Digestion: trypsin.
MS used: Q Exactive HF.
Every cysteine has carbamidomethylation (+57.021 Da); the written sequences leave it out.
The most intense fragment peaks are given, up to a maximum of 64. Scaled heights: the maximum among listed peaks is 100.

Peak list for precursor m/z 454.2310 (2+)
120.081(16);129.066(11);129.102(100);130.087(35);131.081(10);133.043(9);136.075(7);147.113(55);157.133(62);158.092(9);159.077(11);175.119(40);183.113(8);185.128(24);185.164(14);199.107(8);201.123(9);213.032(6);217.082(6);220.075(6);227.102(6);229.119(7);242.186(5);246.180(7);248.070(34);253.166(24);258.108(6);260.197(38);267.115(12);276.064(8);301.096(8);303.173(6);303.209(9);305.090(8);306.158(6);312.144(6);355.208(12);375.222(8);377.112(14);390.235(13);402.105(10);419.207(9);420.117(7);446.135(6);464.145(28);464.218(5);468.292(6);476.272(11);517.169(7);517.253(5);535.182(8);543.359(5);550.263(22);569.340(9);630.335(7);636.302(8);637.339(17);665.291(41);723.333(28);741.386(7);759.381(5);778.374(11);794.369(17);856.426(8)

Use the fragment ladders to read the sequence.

The 2+ precursor at m/z 454.2310 corresponds to a neutral mass of 906.447 Da.

y ladder as read from the C-terminus, with water plus a proton (19.018) as the base:
y1 147.113: +128.095 = K
y2 260.197: +113.084 = L/I
y3 375.222: +115.025 = D
y4 476.272: +101.050 = T
y5 636.302: +160.030 = C(+57.02)
y6 723.333: +87.031 = S
y7 794.369: +71.036 = A
From the last y ion to the intact peptide (MH+): 113.09 = L/I

The peptide in the match is LASCTDIK, at 906.448 Da by calculation. The mass differences alone cannot distinguish L from I.

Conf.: very high
Explained peaks: y1-18 (129.10), y1-17 (130.09), imm C(cam) (133.04), y1 (147.11), a2 (157.13), b2 (185.13), y2-18 (242.19), y2 (260.20), y3 (375.22), int CTD (377.11), int SCTD (464.15), y4 (476.27), y5 (636.30), y6 (723.33), y7 (794.37)
Looks chimeric with: GALDCSGVK (2+, m/z 453.72): b2 (129.07), y2 (246.18), y4 (390.24), y5 (550.26), y6 (665.29), y7 (778.37)